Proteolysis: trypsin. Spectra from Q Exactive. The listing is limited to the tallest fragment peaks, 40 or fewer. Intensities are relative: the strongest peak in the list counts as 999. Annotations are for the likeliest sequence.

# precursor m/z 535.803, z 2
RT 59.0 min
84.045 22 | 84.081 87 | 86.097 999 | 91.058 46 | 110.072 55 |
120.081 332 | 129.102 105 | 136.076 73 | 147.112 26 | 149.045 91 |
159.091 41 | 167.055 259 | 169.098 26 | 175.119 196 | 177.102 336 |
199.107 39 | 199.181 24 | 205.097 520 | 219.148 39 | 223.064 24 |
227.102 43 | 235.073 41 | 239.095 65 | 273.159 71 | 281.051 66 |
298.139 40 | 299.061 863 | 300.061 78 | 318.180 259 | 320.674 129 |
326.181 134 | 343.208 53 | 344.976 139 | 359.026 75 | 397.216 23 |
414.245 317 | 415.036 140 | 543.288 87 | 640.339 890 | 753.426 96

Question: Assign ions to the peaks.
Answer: y1+ = 175.119; y3+ = 343.208; y4+ = 414.245; y5+ = 543.288; y6+ = 640.339; y6++ = 320.674; y7+ = 753.426; b2+ = 205.097; b3+ = 318.180; y3-NH3+ = 326.181; y4-NH3+ = 397.216; a2+ = 177.102; internal-AP = 169.098; internal-PE-CO = 199.107; internal-PE = 227.102; internal-PEA = 298.139; imm. E-H2O = 84.045; imm. L/I = 86.097; imm. F = 120.081

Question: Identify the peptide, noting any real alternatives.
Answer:
#1 GFLLPEAPAR, probability 0.99

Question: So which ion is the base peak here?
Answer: The peak at m/z 86.097 is assigned to imm. L/I, which represents the immonium ion of leucine or isoleucine.

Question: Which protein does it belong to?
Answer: Monodehydroascorbate reductase 4, peroxisomal (MDAR4, Q9LK94), residues 52 to 61.

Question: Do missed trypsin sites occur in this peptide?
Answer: No.

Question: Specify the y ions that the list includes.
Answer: y1, y3, y4, y5, y6 and y7.